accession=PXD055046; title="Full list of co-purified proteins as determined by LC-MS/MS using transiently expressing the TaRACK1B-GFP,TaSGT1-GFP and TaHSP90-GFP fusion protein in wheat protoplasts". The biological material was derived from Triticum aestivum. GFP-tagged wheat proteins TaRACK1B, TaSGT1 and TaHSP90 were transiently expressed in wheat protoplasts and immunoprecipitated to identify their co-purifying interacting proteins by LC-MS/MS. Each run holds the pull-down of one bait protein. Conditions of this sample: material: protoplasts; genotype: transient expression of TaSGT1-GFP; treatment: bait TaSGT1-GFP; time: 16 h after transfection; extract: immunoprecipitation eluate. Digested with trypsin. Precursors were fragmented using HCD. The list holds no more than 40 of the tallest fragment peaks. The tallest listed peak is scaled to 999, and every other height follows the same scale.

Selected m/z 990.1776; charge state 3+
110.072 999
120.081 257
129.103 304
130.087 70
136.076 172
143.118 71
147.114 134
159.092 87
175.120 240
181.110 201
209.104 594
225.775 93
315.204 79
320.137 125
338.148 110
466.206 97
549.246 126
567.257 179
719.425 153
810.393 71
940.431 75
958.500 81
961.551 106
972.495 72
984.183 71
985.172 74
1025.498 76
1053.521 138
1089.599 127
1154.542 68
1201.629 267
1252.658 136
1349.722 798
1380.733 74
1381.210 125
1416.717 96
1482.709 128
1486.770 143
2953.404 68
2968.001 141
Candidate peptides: {"HAEQTPEFLTGGTLHPYQLEGLNFLR": 0.90}
Modified residues: none | Elemental formula: C135H202N36O40 | Calculated mass: 2967.4879 Da | Precursor mass error: +7.8 ppm | Explained intensity: 78% | Backbone bonds with an ion: 14 of 25 | Protein: Uncharacterized protein (LOC123167550, A0A3B6SEG0) | Protein positions: 265-290 | Protein's organism: Triticum aestivum | Order not shown by the fragments: H1-A2, P6-F8, G11-L14, L19-E20, G21-L25
Fragment ions:
110.07  H immonium
1349.72  y(11)
209.10  b(2)
1201.63  y(21)²⁺
120.08  F immonium
175.12  y(1)
181.11  a(2)
567.26  b(5)
136.08  Y immonium
719.43  y(6)
1486.77  y(12)
1053.52  b(9)
1252.66  y(10)
1482.71  b(14)
1089.60  y(9)
549.25  b(5)-H2O
320.14  b(3)-H2O
338.15  b(3)
961.55  y(8)
466.21  b(4)
958.50  y(17)²⁺
940.43  b(8)
810.39  b(15)²⁺
984.18  precursor-H2O³⁺
1154.54  b(10)